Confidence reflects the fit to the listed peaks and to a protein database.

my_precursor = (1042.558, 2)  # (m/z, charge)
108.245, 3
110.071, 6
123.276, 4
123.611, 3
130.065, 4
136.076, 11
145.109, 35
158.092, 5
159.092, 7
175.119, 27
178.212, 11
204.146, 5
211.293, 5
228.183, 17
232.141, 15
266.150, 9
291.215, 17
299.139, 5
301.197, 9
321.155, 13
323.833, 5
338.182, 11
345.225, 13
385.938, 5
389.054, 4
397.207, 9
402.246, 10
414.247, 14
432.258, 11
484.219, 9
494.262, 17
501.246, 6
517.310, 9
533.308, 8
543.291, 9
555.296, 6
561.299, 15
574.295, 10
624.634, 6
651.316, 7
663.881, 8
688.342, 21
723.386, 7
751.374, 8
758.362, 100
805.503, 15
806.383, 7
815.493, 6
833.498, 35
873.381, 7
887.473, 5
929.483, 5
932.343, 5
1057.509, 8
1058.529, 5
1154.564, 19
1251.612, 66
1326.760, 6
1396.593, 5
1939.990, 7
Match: (itraq4)-SLSEK(itraq4)PPAIDWAYYR - 99%
Modifications: an iTRAQ 4-plex tag on the N-terminus and an iTRAQ 4-plex tag on K5
Chemical formula: C92[13C]6H146N22[15N]2O26
Calculated monoisotopic mass: 2083.0982 Da
Intensity explained: 71%
Organism: Mus musculus
Termini: one end was not made by the enzyme
Residues whose order the peaks leave open: A8-I9, W11-A12
Fragment annotation:
136.08	immonium Y
145.11	intact tag
158.09	y1-NH3
159.09	immonium W
175.12	y1
204.15	a1
232.14	b1
266.15	internal PPA
321.16	y2-NH3
338.18	y2
345.23	b2
397.21	internal PAID
402.25	internal EK(itraq4)
414.25	b3-H2O
432.26	b3
484.22	y3-NH3
494.26	internal PPAID
501.25	y3
533.31	a4
543.29	b4-H2O
561.30	b4
663.88	b10++
758.36	y5
805.50	a5
815.49	b5-H2O
833.50	b5
873.38	y6
1057.51	y8
1154.56	y9
1251.61	y10
1326.76	b10

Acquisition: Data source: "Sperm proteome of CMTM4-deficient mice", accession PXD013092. The sample comes from Mus musculus. Sample details: material: sperm; itraq mix: Cmtm4 knockout and wild type. The protein sample was treated with trypsin for digestion. What were the spectra measured on? Q Exactive.